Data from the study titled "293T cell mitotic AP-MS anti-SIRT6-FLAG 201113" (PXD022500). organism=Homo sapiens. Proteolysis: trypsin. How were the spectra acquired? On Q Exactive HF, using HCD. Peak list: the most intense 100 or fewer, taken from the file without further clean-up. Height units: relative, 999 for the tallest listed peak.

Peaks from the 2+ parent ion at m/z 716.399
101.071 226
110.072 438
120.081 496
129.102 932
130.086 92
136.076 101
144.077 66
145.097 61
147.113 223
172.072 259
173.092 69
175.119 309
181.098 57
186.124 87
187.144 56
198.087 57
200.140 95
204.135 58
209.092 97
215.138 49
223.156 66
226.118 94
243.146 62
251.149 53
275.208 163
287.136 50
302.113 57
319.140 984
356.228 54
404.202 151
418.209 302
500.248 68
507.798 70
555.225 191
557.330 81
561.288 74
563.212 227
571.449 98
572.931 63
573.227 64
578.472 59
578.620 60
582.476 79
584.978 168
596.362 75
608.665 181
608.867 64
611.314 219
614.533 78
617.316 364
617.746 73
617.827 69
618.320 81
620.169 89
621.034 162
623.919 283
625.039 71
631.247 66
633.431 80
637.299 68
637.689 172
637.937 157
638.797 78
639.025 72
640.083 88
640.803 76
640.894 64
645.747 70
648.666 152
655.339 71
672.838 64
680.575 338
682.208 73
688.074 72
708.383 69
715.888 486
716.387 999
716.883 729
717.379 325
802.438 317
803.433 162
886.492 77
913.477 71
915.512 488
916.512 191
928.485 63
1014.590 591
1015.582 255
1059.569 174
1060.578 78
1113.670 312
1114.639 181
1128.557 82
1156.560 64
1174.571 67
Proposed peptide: NGFVVLK[+57.0215]GRPC[+57.0215]K
Chance of being right: 0.75
Precursor neutral mass: 1430.783 Da
Ion assignments: {"147.113": "y1", "404.202": "y3", "617.316": "y5", "802.438": "y6", "915.512": "y7", "1014.590": "y8", "507.798": "y8²⁺", "1113.670": "y9", "557.330": "y9²⁺", "172.072": "b2", "319.140": "b3", "418.209": "b4", "129.102": "y1-H2O", "130.086": "y1-NH3", "302.113": "b3-NH3", "500.248": "b5-NH3", "144.077": "a2", "356.228": "int LK[+57.0215]G", "120.081": "imm(F)", "618.320": "y5 13C", "916.512": "y7 13C"}